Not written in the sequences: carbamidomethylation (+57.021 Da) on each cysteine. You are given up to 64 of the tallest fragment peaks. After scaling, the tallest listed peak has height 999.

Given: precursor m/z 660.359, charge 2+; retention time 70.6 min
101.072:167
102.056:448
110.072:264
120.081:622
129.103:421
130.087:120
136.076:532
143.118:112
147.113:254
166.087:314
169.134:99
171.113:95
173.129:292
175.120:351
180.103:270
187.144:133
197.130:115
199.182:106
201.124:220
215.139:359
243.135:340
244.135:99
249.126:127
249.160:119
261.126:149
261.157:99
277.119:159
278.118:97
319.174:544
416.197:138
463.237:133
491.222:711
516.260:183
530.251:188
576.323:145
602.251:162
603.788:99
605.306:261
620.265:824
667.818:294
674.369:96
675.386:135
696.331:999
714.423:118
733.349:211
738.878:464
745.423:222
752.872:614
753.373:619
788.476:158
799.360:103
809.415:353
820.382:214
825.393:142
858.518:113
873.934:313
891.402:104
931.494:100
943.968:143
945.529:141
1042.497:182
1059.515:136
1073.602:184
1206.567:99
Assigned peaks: 147.113 [y(1)]; 261.157 [y(2)]; 463.237 [y(4)]; 576.323 [y(5)]; 675.386 [y(6)]; 788.476 [y(7)]; 1073.602 [y(10)]; 129.103 [y(1)-H2O]; 130.087 [y(1)-NH3]; 244.135 [y(2)-NH3]
Potential peptides: {"VM(ox)DGLLVIAMNK": "90%"}
Modifications: oxidation on M2 | Share of listed intensity explained: 11% | Cleavages seen: 7 of 11 | Source protein: Exosome complex component RRP45 (EXOSC9, Q06265) | Residues: 216-227 | Species: Homo sapiens | Measured neutral mass: 1318.703 Da

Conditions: Biological source: Homo sapiens. Recorded for this sample: strain: HEK293T; material: cells; genotype: overexpression of Flag-tagged human RIPK1; treatment: anti-Flag pull-down of Flag-RIPK1; extract: anti-Flag immunoprecipitate, in-gel tryptic digest. Cleaved with trypsin. Acquisition: HCD on Orbitrap Fusion.